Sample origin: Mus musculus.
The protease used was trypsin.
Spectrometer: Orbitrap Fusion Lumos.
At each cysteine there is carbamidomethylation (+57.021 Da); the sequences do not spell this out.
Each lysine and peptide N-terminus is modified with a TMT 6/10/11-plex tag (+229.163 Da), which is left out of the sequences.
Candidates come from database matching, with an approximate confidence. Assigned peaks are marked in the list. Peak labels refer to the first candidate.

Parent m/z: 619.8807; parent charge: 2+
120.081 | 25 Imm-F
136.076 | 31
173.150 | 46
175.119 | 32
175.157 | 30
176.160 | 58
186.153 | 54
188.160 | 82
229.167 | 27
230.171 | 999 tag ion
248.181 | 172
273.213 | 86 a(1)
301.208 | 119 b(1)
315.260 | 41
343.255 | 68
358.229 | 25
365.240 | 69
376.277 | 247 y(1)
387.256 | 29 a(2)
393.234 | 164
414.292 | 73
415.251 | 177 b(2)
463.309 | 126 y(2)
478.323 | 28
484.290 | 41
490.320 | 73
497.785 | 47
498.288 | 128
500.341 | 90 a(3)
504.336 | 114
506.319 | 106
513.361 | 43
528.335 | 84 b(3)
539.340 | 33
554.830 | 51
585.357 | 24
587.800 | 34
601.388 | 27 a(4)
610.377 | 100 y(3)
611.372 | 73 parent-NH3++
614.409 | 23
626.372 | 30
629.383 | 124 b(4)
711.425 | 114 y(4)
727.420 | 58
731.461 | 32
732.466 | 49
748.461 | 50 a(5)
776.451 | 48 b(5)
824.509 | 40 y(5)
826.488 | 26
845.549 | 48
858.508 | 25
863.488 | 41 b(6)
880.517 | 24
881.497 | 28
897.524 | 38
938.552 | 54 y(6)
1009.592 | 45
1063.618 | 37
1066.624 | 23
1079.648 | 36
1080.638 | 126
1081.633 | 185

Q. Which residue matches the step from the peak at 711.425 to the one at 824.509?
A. The residue mass of leucine or isoleucine (L/I) is 113.084, which matches the gap of 113.084.

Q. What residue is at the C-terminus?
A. The residue is lysine (K).

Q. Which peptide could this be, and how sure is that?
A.
1. ANLTFSK (firm, 99%)